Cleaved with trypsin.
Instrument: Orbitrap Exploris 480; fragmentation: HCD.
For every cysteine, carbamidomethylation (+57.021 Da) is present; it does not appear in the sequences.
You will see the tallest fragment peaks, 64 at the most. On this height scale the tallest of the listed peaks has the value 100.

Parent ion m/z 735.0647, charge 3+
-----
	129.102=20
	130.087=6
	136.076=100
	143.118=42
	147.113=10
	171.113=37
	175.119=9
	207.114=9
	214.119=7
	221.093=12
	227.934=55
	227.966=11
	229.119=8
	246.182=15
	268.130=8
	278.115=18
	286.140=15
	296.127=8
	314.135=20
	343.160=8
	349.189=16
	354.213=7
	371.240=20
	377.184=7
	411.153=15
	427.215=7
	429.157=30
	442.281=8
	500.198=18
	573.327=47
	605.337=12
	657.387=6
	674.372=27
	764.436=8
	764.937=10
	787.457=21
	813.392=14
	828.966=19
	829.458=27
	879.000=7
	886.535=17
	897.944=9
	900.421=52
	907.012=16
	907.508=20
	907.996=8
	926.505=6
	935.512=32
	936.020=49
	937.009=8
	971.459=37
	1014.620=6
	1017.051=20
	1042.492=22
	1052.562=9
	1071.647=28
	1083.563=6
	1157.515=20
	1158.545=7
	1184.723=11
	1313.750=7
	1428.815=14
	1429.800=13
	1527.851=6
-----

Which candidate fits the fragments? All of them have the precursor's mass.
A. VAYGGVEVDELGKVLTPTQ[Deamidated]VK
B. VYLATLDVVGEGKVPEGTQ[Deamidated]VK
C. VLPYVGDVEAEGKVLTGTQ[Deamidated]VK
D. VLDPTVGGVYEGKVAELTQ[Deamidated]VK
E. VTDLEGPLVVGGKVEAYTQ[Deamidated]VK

The answer is VAYGGVEVDELGKVLTPTQ[Deamidated]VK, option A.

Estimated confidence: 95%
Labelled peaks:
m/z 147.113: y1
m/z 246.182: y2
m/z 573.327: y5
m/z 674.372: y6
m/z 787.457: y7
m/z 886.535: y8
m/z 1014.620: y9
m/z 1071.647: y10
m/z 1184.723: y11
m/z 1313.750: y12
m/z 657.387: y12^2
m/z 1428.815: y13
m/z 1527.851: y14
m/z 764.436: y14^2
m/z 828.966: y15^2
m/z 907.012: y17^2
m/z 935.512: y18^2
m/z 1017.051: y19^2
m/z 1052.562: y20^2
m/z 171.113: b2
m/z 129.102: y1-H2O
m/z 130.087: y1-NH3
m/z 926.505: y18-H2O^2
m/z 143.118: a2
m/z 214.119: internal GGV
m/z 221.093: internal YG
m/z 229.119: internal VE
m/z 268.130: internal GVE-H2O
m/z 278.115: internal YGG
m/z 286.140: internal GVE
m/z 343.160: internal GGVE
m/z 377.184: internal YGGV
m/z 136.076: imm(Y)
m/z 764.937: y14^2 M+1
m/z 907.508: y17^2 M+1
m/z 936.020: y18^2 M+1